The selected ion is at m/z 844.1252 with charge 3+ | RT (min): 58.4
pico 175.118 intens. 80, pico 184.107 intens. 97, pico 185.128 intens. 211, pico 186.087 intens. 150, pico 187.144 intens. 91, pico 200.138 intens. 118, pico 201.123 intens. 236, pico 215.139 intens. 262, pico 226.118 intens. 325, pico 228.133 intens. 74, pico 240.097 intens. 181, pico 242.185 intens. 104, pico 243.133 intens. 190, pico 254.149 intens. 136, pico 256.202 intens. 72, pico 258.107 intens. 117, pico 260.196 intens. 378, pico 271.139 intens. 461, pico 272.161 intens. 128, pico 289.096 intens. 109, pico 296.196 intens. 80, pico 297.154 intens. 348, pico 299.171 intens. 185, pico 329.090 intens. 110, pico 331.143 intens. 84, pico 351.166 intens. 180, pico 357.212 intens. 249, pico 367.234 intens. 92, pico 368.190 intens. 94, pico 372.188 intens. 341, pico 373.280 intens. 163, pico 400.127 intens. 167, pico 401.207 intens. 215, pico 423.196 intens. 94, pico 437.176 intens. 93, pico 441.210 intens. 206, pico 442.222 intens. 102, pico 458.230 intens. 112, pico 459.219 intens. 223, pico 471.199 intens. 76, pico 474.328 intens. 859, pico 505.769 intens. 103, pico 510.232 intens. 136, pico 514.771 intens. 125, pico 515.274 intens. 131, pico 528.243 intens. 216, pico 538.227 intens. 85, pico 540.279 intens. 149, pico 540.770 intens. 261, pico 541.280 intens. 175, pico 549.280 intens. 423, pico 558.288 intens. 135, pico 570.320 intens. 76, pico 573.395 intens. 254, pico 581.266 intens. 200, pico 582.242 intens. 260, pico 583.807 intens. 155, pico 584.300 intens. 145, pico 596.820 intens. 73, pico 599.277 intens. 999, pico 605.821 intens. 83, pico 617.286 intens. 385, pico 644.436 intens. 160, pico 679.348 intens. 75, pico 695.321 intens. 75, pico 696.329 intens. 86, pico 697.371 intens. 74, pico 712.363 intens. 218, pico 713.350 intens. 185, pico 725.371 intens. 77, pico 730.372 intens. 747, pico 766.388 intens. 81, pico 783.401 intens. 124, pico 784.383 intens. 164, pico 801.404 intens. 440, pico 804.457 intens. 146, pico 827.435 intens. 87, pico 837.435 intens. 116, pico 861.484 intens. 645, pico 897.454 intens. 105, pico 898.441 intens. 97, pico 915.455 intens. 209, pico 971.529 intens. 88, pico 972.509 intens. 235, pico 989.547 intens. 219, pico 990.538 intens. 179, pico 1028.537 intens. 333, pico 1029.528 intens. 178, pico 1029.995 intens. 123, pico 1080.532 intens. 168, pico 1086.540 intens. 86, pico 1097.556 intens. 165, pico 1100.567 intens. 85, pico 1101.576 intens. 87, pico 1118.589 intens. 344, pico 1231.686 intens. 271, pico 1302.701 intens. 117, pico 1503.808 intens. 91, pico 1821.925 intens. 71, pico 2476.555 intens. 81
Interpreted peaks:
| m/z | ion |
|---|---|
| 185.128 | AL internal |
| 186.087 | AN internal |
| 187.144 | y3++ |
| 200.138 | NI-CO internal |
| 201.123 | IS internal |
| 215.139 | TL internal |
| 228.133 | NI internal |
| 240.097 | EQ-H2O internal |
| 242.185 | y2-H2O |
| 243.133 | LE internal |
| 254.149 | SAL-H2O internal |
| 258.107 | EQ internal |
| 260.196 | y2 |
| 271.139 | b2 |
| 272.161 | SAL internal |
| 289.096 | GC(+57.02)A internal |
| 299.171 | LAN internal |
| 331.143 | C(+57.02)AV internal |
| 372.188 | b3 |
| 373.280 | y3 |
| 441.210 | b4-H2O |
| 459.219 | b4 |
| 474.328 | y4 |
| 528.243 | b5-H2O |
| 573.395 | y5 |
| 599.277 | b6-H2O |
| 617.286 | b6 |
| 644.436 | y6 |
| 712.363 | b7-H2O |
| 713.350 | b7-NH3 |
| 730.372 | b7 |
| 783.401 | b8-H2O |
| 784.383 | b8-NH3 |
| 801.404 | b8 |
| 804.457 | y7 |
| 861.484 | y8 |
| 915.455 | b9 |
| 971.529 | y9-H2O |
| 972.509 | y9-NH3 |
| 989.547 | y9 |
| 1028.537 | b10 |
| 1097.556 | b11-H2O |
| 1100.567 | y10-H2O |
| 1101.576 | y10-H2O M+1 |
| 1118.589 | y10 |
| 1302.701 | y12 |
Match: (+57.02)-VNTSSALANISLALEQGC(+57.02)AVTLLK
Probability: 70%

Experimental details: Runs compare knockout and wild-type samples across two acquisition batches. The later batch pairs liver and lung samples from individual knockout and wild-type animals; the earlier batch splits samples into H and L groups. The protein sample was treated with trypsin for digestion. Fragment ions were generated by HCD.